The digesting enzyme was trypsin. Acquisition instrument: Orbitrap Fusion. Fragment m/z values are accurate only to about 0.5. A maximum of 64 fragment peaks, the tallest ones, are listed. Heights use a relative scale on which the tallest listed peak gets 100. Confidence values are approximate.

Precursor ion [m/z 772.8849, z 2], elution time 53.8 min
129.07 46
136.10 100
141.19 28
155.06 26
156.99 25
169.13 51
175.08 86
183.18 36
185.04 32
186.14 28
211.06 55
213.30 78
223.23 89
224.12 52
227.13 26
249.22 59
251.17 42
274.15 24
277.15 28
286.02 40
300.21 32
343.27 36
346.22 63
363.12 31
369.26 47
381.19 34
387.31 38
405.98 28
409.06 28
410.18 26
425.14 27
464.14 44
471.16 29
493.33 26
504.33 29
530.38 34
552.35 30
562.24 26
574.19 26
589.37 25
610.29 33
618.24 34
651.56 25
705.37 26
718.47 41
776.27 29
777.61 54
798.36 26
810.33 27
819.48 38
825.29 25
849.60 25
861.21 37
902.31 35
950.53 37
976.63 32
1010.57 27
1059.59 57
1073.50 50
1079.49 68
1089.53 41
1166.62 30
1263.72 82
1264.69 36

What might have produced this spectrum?
LPAPSEMTTEEIAR
Conf.: 99%

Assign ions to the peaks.
175.08: y1; 1263.72: y11; 1079.49: y9; 211.06: b2; 718.47: y6; 819.48: y7; 950.53: y8; 1264.69: y11 M+1; 183.18: a2; 1166.62: y10; 471.16: y4-NH3

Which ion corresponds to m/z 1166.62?
The m/z 1166.62 peak is y10, meaning the last 10 residues (SEMTTEEIAR), charge 1+.

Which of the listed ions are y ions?
y1, y6, y7, y8, y9, y10 and y11.

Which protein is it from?
NADH/flavin oxidoreductase (MSMEI_6314, I7FN55), residues 142 to 155; number of other genes with the same peptide: 1.